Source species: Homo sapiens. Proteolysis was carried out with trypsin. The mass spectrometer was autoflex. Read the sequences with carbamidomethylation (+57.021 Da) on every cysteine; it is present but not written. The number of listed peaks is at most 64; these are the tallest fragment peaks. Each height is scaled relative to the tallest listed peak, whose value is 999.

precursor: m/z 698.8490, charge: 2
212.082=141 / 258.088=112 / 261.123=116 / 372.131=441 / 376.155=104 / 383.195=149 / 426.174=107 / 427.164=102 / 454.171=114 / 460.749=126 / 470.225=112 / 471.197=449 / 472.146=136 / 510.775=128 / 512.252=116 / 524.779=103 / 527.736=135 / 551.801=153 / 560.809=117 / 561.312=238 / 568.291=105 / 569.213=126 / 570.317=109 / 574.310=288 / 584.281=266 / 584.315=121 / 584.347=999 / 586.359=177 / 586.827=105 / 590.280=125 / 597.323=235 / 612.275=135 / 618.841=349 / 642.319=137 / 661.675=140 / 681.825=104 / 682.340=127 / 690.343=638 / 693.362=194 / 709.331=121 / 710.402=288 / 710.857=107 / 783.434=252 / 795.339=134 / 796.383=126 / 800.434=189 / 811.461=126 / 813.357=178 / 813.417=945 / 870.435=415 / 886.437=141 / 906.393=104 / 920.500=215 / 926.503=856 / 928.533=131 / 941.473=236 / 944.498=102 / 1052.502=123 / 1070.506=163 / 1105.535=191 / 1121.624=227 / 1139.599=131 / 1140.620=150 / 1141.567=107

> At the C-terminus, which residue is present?
That is arginine (R).

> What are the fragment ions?
258.088 = b2 | 372.131 = b3 | 454.171 = b4-17 | 471.197 = b4 | 561.312 = y10-18^2+ | 570.317 = y10^2+ | 584.281 = b5 | 584.347 = y5 | 618.841 = y11^2+ | 682.340 = y6-17 | 690.343 = prec-17^2+ | 795.339 = b7-18 | 796.383 = y7-17 | 813.357 = b7 | 813.417 = y7 | 926.503 = y8 | 1121.624 = y10-18 | 1139.599 = y10

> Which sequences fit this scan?
CPNVLNDPVNVR
Chance of being right: 0.99

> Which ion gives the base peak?
The ion at m/z 584.347 is y5, corresponding to the last 5 residues (PVNVR), charge 1+.

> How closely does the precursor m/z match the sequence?
Against the calculated m/z of 698.8537, the error is -6.8 ppm.